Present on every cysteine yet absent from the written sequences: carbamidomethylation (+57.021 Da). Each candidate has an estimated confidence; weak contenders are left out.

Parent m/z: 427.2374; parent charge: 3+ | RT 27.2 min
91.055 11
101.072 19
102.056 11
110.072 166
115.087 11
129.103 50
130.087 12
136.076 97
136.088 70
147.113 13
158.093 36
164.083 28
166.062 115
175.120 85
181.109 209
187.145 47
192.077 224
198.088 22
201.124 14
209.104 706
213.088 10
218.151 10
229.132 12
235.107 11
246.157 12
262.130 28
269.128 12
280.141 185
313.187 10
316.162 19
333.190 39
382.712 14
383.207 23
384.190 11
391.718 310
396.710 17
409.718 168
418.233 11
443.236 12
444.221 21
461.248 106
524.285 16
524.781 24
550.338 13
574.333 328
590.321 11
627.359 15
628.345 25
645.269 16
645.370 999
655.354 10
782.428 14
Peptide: TLQSGDKYVLR (confidence 0.60) or something else (confidence 0.40)
Measured neutral mass: 1278.690 Da
What each peak is: 175.120 = y1 | 550.338 = y4 | 158.093 = y1-NH3 | 524.285 = y9-H2O^2 | 524.781 = y9-NH3^2 | 187.145 = a2 | 101.072 = Q immonium | 136.076 = Y immonium

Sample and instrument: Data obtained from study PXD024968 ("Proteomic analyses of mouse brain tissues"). The sample analysed here came from Mus musculus. Proteolysis: trypsin. The peptide ions were fragmented by HCD; the mass spectrometer was Q Exactive HF.